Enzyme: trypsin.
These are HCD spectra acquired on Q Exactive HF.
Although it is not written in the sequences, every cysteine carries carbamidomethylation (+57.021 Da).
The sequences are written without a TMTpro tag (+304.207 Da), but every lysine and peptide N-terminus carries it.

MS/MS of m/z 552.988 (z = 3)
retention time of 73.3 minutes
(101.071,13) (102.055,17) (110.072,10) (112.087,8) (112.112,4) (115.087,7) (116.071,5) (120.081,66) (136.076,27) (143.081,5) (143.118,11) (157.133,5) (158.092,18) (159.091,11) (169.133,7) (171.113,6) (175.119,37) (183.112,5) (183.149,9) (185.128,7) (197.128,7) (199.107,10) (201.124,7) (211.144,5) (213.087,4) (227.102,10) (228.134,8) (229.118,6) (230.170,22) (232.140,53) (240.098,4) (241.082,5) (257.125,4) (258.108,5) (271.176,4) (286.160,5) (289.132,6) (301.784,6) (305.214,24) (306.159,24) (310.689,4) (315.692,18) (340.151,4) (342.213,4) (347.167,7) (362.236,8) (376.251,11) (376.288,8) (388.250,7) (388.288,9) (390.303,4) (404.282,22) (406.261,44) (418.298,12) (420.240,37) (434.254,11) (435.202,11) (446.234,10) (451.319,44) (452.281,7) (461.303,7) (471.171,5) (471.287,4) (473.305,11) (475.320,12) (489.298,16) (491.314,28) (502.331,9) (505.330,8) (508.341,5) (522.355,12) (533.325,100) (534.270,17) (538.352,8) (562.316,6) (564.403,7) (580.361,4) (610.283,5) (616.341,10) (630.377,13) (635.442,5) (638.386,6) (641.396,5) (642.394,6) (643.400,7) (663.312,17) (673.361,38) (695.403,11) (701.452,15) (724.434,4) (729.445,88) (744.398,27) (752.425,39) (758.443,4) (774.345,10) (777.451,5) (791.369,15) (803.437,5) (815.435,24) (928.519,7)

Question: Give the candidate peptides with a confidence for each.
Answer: {"DIPVIAAGGIVDGR": "90%"}

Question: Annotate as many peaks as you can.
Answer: {"112.087": "imm(R-NH3)", "158.092": "y(1)-NH3", "175.119": "y(1)", "228.134": "int(GGI)", "232.140": "y(2)", "257.125": "int(AAGG)", "305.214": "tag ion", "347.167": "y(3)", "420.240": "b(1)", "446.234": "y(4)", "505.330": "a(2)", "533.325": "b(2)", "616.341": "y(6)", "630.377": "b(3)", "673.361": "y(7)", "701.452": "a(4)", "729.445": "b(4)", "744.398": "y(8)", "815.435": "y(9)", "928.519": "y(10)"}

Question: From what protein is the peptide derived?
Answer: Uncharacterized protein (At5g64250, A0A654GDX4), residues 164 to 177; it is shared, with other genes numbering 4.

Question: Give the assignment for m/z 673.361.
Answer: The ion y(7) gives the peak at m/z 673.361; it corresponds to the last 7 residues (GGIVDGR), charge 1+.